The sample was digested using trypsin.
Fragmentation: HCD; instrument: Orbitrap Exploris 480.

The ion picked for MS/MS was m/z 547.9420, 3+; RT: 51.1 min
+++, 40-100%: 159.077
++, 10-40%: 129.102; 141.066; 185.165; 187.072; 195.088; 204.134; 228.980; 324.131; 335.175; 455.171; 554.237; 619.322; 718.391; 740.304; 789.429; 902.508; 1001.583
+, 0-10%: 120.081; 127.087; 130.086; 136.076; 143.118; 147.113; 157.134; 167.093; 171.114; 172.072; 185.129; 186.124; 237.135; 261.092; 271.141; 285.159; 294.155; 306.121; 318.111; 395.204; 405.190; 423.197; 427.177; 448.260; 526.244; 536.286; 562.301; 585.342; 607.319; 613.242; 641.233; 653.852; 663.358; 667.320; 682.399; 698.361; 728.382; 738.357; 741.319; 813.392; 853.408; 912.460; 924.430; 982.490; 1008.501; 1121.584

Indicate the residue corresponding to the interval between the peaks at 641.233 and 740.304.
gap=99.071; residue=valine (V); residue mass=99.068

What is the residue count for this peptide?
Peptide length = 16 residues.

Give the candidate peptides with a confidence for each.
DAMEGHVIAVGNLMGK
Confidence in the match: secure
Alternatives: nothing close

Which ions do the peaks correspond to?
129.102 is y1-H2O; 130.086 is y1-NH3; 143.118 is internal-AV-CO; 147.113 is y1; 157.134 is internal-IA-CO; 159.077 is a2; 167.093 is internal-GH-CO; 171.114 is internal-AV; 172.072 is internal-GN; 185.129 is internal-IA; 186.124 is y2-H2O; 187.072 is b2; 195.088 is internal-GH; 204.134 is y2; 237.135 is internal-HV; 261.092 is internal-ME; 271.141 is internal-VGN; 294.155 is internal-GHV; 306.121 is internal-EGH-H2O; 318.111 is b3; 324.131 is internal-EGH; 335.175 is y3; 423.197 is internal-EGHV; 448.260 is y4; 455.171 is internal-MEGH; 562.301 is y5; 613.242 is a6; 619.322 is y6; 641.233 is b6; 653.852 is y13-H2O 2+; 718.391 is y7; 728.382 is y14 2+; 740.304 is b7; 789.429 is y8; 902.508 is y9; 924.430 is b9; 1001.583 is y10